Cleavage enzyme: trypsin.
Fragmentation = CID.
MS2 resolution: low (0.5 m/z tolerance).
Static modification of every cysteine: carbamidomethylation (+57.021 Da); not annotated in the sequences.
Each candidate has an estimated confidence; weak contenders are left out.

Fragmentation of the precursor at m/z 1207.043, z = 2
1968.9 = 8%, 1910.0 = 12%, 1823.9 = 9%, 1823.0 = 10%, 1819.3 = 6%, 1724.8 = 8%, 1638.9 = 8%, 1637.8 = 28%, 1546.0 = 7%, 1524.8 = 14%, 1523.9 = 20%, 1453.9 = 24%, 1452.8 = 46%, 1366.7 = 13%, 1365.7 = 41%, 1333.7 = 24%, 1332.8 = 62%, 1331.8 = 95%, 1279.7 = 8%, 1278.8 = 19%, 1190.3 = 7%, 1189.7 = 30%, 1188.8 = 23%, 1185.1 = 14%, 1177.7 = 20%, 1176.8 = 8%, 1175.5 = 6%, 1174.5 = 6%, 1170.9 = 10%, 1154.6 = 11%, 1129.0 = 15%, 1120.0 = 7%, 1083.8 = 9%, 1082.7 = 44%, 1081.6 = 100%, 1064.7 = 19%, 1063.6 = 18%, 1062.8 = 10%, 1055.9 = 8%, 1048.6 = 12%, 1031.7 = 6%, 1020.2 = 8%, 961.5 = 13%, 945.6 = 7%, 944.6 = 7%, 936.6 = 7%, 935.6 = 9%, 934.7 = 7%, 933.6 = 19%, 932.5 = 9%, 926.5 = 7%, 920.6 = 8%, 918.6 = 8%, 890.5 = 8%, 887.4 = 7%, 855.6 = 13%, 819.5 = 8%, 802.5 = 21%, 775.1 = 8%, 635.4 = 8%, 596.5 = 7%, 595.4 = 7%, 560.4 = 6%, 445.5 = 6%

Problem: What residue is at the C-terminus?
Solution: That is lysine (K).

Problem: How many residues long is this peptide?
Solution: The peptide is 23 residues long.

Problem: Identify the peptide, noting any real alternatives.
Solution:
1. GVFAESGQNASSTDEMLEDAVQK (very strong)

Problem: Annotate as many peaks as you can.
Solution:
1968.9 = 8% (b19), 1910.0 = 12% (y18), 1823.9 = 9% (y17 M+1), 1823.0 = 10% (y17), 1819.3 = 6% (?), 1724.8 = 8% (b17), 1638.9 = 8% (y15 M+1), 1637.8 = 28% (y15), 1546.0 = 7% (?), 1524.8 = 14% (y14 M+1), 1523.9 = 20% (y14), 1453.9 = 24% (y13 M+1), 1452.8 = 46% (y13), 1366.7 = 13% (y12 M+1), 1365.7 = 41% (y12), 1333.7 = 24% (?), 1332.8 = 62% (?), 1331.8 = 95% (?), 1279.7 = 8% (y11 M+1), 1278.8 = 19% (y11), 1190.3 = 7% (?), 1189.7 = 30% (?), 1188.8 = 23% (?), 1185.1 = 14% (?), 1177.7 = 20% (y10), 1176.8 = 8% (?), 1175.5 = 6% (?), 1174.5 = 6% (?), 1170.9 = 10% (?), 1154.6 = 11% (?), 1129.0 = 15% (y21++), 1120.0 = 7% (?), 1083.8 = 9% (?), 1082.7 = 44% (?), 1081.6 = 100% (?), 1064.7 = 19% (?), 1063.6 = 18% (?), 1062.8 = 10% (y9), 1055.9 = 8% (y20++), 1048.6 = 12% (b11), 1031.7 = 6% (b11-NH3), 1020.2 = 8% (y19++), 961.5 = 13% (b10), 945.6 = 7% (?), 944.6 = 7% (b10-NH3), 936.6 = 7% (?), 935.6 = 9% (?), 934.7 = 7% (y8 M+1), 933.6 = 19% (y8), 932.5 = 9% (?), 926.5 = 7% (?), 920.6 = 8% (?), 918.6 = 8% (?), 890.5 = 8% (b9), 887.4 = 7% (?), 855.6 = 13% (?), 819.5 = 8% (y15++), 802.5 = 21% (y7), 775.1 = 8% (?), 635.4 = 8% (?), 596.5 = 7% (?), 595.4 = 7% (?), 560.4 = 6% (y5), 445.5 = 6% (y4)

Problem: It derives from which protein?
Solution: Pyruvate kinase (pyk, P80885), residues 416 to 438.

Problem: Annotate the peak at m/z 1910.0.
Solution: The signal at m/z 1910.0 is annotated y18: the last 18 residues (SGQNASSTDEMLEDAVQK), charge 1+.

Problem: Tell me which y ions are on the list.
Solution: y4, y5, y7, y8, y9, y10, y11, y12, y13, y14, y15, y17, y18, y19, y20 and y21.

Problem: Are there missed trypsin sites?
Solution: None.